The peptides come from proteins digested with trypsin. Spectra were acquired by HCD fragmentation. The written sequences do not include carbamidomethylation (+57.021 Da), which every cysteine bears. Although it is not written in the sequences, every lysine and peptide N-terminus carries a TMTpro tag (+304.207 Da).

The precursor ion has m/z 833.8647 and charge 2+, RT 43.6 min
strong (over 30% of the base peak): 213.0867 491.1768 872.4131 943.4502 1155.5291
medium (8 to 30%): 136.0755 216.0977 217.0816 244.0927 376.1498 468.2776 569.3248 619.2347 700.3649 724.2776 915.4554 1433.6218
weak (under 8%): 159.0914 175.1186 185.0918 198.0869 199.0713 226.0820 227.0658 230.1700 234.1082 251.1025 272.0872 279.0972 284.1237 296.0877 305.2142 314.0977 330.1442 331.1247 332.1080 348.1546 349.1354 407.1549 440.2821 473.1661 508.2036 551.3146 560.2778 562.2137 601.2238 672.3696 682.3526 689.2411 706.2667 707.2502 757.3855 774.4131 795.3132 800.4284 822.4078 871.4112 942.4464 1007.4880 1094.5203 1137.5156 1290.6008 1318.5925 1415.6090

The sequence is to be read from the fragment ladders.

Taking the precursor at m/z 833.8647 with its charge of 2+, we get a neutral mass of 1665.715 Da.

Starting from water plus a proton (19.018), the y series reads from the C-terminus:
y2 234.1082: +215.0904 = a gap that may be N + T, or Q + S (this step gives no order)
y3 349.1354: +115.0272 = D
y(n) 724.2776: +375.1422 = a gap of unknown composition
y(n) 795.3132: +71.0356 = A
The last y ion falls 871.41 short of MH+, which corresponds to a gap of unknown composition

b-ion series, N-terminus onward, starting at 1.007 (a proton):
b1 468.2776: +467.2703 = Y with the terminal +304.21
b2 569.3248: +101.0472 = T
b3 700.3649: +131.0401 = M
b4 757.3855: +57.0206 = G
b5 872.4131: +115.0276 = D
b6 943.4502: +71.0371 = A
b8 1155.5291: +212.0789 = a gap that may be D + P (this step gives no order)
b9 1318.5925: +163.0634 = Y
b10 1433.6218: +115.0293 = D
End of the b ladder to MH+ - H2O: 215.09 = a gap that may be N + T, or Q + S (this step gives no order)

That gives YTMGDA[212.0789 Da]YD[215.0904 Da]; these steps do not settle the rest.

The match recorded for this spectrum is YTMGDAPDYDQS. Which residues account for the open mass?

PD weighs 212.080, for the gap of 212.0789.
QS weighs 215.091, for the gap of 215.0904.
Calculated mass 1665.715 Da; observed 1665.715 Da.

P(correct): 0.99
Ion assignments: imm Y = 136.0755; PD-CO internal = 185.0918; PD internal = 213.0867; y2-H2O = 216.0977; y2-NH3 = 217.0816; y2 = 234.1082; DQ internal = 244.0927; DY-CO internal = 251.1025; DY internal = 279.0972; DAP internal = 284.1237; tag ion = 305.2142; y3-H2O = 331.1247; y3-NH3 = 332.1080; y3 = 349.1354; PDY internal = 376.1498; YDQ internal = 407.1549; a1 = 440.2821; b1 = 468.2776; PDYD internal = 491.1768; b2-H2O = 551.3146; b2 = 569.3248; PDYDQ internal = 619.2347; a3 = 672.3696; b3-H2O = 682.3526; b3 = 700.3649; y6-H2O = 706.2667; y6-NH3 = 707.2502; y6 = 724.2776; b4 = 757.3855; y7 = 795.3132; b5 = 872.4131; a6 = 915.4554; b6 = 943.4502; b8-H2O = 1137.5156; b8 = 1155.5291; a9 = 1290.6008; b9 = 1318.5925; b10-H2O = 1415.6090; b10 = 1433.6218